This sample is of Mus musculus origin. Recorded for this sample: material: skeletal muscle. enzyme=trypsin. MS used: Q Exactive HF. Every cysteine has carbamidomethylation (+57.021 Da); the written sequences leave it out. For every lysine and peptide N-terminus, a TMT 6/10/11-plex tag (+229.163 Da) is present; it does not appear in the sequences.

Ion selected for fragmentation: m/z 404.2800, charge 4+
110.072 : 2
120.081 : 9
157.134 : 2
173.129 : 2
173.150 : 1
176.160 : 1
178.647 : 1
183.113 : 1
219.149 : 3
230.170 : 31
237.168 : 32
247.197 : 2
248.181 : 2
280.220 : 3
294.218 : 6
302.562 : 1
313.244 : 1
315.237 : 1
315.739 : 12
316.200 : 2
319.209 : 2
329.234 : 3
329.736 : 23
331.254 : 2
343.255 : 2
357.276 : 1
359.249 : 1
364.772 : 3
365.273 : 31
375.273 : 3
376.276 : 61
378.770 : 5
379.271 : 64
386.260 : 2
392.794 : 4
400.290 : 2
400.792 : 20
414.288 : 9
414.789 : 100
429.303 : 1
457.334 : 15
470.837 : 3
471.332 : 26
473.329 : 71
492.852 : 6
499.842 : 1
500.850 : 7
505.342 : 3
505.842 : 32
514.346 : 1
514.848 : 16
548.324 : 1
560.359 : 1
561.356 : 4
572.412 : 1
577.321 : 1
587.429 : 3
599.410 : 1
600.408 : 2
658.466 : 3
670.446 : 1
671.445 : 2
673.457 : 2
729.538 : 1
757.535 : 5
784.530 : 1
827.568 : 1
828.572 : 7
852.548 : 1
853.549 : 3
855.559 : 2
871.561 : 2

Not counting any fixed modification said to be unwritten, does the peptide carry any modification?
None.

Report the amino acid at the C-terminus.
That is lysine (K).

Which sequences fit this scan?
KAVAISLPK (secure, 99%)

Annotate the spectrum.
b4^2+ (414.789), y2 (473.329), b3^2+ (379.271), y1 (376.276), b6-18^2+ (505.842), y2^2+ (237.168), tag ion (230.170), b5^2+ (471.332), b2^2+ (329.736), b6^2+ (514.848), b4 (828.572), b1^2+ (294.218), b3 (757.535), b2 (658.466), b1 (587.429), y1-17 (359.249), a3 (729.538)

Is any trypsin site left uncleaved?
Missed cleavage count: 1; located after K1.